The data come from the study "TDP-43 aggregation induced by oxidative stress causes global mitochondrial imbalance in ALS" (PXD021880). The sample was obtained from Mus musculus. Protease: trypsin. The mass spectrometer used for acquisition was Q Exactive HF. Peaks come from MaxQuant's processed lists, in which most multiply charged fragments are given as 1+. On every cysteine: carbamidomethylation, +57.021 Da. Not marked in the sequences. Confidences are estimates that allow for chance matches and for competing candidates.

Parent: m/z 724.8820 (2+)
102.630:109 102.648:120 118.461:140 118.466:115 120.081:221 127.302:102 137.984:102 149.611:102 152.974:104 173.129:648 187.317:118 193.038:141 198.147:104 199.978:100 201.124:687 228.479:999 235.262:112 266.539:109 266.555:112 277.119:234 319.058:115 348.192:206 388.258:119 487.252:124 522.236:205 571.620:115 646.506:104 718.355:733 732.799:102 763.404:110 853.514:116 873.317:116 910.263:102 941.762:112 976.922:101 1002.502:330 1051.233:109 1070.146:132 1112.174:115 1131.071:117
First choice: TVFVGNLPVTCNK
Posterior probability: 90%
PTMs: only the fixed ones; Bond coverage: 5 of 12; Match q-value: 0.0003; Observed mass: 1447.749 Da
Peak labels:
| m/z | ion |
|---|---|
| 120.081 | imm(F) |
| 173.129 | a2+ |
| 201.124 | b2+ |
| 348.192 | b3+ |
| 522.236 | y4+ |
| 718.355 | y6+ |
| 1002.502 | y9+ |